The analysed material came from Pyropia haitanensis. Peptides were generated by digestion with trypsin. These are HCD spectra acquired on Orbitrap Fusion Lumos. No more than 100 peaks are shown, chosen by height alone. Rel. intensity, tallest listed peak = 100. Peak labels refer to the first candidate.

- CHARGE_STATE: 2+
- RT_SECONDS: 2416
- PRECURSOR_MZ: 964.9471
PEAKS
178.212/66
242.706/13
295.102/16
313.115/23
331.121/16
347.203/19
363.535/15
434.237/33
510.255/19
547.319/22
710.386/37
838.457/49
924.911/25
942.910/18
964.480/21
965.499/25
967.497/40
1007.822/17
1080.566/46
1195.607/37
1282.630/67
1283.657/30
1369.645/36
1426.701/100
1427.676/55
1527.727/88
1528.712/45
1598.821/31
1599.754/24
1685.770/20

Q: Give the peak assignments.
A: 347.203 is y3, 434.237 is y4, 547.319 is y5, 710.386 is y6, 838.457 is y7, 967.497 is y8, 1080.566 is y9, 1195.607 is y10, 1282.630 is y11, 1369.645 is y12, 1426.701 is y13, 1527.727 is y14, 1685.770 is y16, 331.121 is b3, 313.115 is b3-H2O

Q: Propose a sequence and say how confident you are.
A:
  ENSATGSSDLEQYLSTAR - 0.99